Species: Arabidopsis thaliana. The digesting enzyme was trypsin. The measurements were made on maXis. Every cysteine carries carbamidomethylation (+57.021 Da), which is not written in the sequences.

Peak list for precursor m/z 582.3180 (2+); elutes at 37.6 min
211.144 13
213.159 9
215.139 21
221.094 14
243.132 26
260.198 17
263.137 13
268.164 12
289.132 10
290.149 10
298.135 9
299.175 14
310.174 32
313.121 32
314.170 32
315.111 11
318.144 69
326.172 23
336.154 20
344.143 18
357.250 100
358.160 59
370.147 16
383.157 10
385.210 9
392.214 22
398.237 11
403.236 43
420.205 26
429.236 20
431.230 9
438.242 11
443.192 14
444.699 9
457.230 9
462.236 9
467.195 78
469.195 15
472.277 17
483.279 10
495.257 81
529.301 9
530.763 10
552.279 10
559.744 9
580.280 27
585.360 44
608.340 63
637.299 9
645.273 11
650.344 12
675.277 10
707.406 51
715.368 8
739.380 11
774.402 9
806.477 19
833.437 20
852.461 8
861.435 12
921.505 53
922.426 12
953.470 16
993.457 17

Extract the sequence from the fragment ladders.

Precursor neutral mass is 1162.621 Da (m/z 582.3180, charge state 2+).

y ions in order from the C-terminus, measured from water plus a proton (19.018):
y2 310.174: +291.156 = a gap, perhaps K + Y
y3 438.242: +128.068 = Q
y4 495.257: +57.015 = G
y5 608.340: +113.083 = L/I
y6 707.406: +99.066 = V
y7 806.477: +99.071 = V
y8 921.505: +115.028 = D
Subtract the last y ion from the whole peptide (MH+): 242.12 = a gap, perhaps E + L/I, or K + N

b series, read from the N-terminus, beginning at a proton (1.007):
b2 243.132: +242.125 = a gap, perhaps E + L/I, or K + N
b3 358.160: +115.028 = D
b4 457.230: +99.070 = V

Together the steps give [gap 242.125]DVVLGQ[gap 291.156], with each open stretch written as its mass. L stands for leucine or isoleucine, which have the same mass.

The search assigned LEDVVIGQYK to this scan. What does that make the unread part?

Gap 242.125 -> LE (242.127)
Gap 291.156 -> YK (291.158)
The whole peptide comes to 1162.623 Da, against 1162.621 measured.

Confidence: confident
Matched peaks: 215.139 (a2), 243.132 (b2), 310.174 (y2), 314.170 (int DVV), 344.143 (int EDV), 358.160 (b3), 398.237 (int VIGQ), 429.236 (a4), 438.242 (y3), 457.230 (b4), 462.236 (int IGQY), 495.257 (y4), 608.340 (y5), 707.406 (y6), 806.477 (y7), 921.505 (y8)